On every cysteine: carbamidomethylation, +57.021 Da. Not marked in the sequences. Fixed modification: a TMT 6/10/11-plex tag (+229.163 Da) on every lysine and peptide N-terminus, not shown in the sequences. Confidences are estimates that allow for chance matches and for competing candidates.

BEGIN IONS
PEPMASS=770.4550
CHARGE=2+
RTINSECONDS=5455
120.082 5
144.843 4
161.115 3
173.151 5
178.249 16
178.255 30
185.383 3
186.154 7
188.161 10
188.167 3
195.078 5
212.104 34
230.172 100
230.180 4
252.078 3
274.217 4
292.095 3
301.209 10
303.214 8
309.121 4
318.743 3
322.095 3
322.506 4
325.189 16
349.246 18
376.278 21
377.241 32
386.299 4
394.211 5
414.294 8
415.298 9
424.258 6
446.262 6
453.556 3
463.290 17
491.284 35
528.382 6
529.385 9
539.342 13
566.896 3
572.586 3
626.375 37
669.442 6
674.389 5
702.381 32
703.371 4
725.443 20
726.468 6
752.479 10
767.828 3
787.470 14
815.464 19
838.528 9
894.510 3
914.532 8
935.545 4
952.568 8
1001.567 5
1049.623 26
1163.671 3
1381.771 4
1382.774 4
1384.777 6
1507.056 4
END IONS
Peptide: FNPNIVSYK (prob. 99%)
Calculated mass: 1538.8863 Da
Protein's organism: Desulfitobacterium hafniense
Observed mass: 1538.895 Da
Assigned peaks: 376.278: y1 | 539.342: y2 | 626.375: y3 | 725.443: y4 | 838.528: y5 | 952.568: y6 | 1049.623: y7 | 1163.671: y8 | 377.241: b1 | 491.284: b2 | 702.381: b4 | 815.464: b5 | 914.532: b6 | 1001.567: b7 | 935.545: y6-NH3 | 349.246: a1 | 463.290: a2 | 674.389: a4 | 787.470: a5 | 212.104: int. NP | 325.189: int. PNI | 424.258: int. PNIV | 120.082: F immonium | 230.172: cleaved tag

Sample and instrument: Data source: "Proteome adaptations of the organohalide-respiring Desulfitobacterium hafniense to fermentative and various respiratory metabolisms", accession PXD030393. Taxonomy: Desulfitobacterium hafniense DCB-2. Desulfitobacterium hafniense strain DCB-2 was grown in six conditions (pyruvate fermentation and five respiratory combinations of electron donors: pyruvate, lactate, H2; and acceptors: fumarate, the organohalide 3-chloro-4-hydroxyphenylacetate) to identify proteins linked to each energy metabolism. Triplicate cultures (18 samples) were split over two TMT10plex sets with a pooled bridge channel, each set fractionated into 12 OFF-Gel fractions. The peptides come from proteins digested with trypsin. Fragment spectra were generated by HCD and measured on Orbitrap Fusion Lumos.